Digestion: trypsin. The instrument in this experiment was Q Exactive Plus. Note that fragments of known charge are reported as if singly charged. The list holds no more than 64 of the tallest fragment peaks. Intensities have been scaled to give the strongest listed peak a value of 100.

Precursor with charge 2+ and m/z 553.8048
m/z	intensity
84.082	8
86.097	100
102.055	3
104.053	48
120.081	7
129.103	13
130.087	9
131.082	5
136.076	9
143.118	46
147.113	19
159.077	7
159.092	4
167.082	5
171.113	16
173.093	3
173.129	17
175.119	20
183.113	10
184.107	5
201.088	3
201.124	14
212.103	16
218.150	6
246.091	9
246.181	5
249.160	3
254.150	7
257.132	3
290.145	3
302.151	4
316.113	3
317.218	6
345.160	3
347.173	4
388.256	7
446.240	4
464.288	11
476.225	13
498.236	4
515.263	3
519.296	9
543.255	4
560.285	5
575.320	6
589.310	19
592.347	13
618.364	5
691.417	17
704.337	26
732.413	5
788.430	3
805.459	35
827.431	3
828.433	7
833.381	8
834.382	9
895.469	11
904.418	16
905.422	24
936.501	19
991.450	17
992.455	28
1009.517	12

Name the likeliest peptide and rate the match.
GLMNVQFAVK
Conf.: secure
Other candidates: none

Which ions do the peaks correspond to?
84.08 imm(K-NH3), 86.10 imm(L/I), 104.05 imm(M), 120.08 imm(F), 129.10 y1-H2O+, 130.09 y1-NH3+, 143.12 a2+, 147.11 y1+, 171.11 b2+, 246.09 internal-MN, 246.18 y2+, 302.15 b3+, 317.22 y3+, 345.16 internal-MNV, 347.17 internal-QFA, 446.24 internal-VQFA, 464.29 y4+, 498.24 b5-NH3+, 515.26 b5+, 575.32 y5-NH3+, 592.35 y5+, 691.42 y6+, 788.43 y7-NH3+, 805.46 y7+, 936.50 y8+

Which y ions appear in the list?
y1, y2, y3, y4, y5, y6, y7 and y8.